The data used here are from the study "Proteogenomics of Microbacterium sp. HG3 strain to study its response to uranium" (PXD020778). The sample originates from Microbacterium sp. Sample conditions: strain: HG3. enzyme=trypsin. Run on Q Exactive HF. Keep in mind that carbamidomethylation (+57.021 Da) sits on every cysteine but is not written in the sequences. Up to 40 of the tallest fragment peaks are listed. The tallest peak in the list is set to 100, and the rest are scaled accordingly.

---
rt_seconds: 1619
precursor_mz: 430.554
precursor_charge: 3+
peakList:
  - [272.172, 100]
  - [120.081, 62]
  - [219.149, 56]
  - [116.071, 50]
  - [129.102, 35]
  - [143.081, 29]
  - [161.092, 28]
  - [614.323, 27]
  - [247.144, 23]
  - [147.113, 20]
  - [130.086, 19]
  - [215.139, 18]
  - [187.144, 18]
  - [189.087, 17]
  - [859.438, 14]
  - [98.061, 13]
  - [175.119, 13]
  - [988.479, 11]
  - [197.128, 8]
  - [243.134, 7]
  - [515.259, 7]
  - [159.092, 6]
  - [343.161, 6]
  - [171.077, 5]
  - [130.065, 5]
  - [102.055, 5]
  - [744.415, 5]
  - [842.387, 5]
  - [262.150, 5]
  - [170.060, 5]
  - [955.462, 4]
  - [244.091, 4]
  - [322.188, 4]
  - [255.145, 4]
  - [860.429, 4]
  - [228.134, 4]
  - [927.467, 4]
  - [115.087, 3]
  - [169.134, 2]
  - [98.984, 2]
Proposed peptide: STLEDGRTPWK
Assignment confidence: high
Next best: n/a
Modifications: none | Elemental formula: C56H88N16O19 | Share of listed intensity explained: 25% | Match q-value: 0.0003 | Residues the ladder does not order: S1-T2, G6-W10
Interpreted peaks: 102.055 is immonium E; 129.102 is y1-18; 130.086 is y1-17; 147.113 is y1; 159.092 is immonium W; 161.092 is a2; 171.077 is b2-18; 189.087 is b2; 744.415 is y6; 859.438 is y7; 988.479 is y8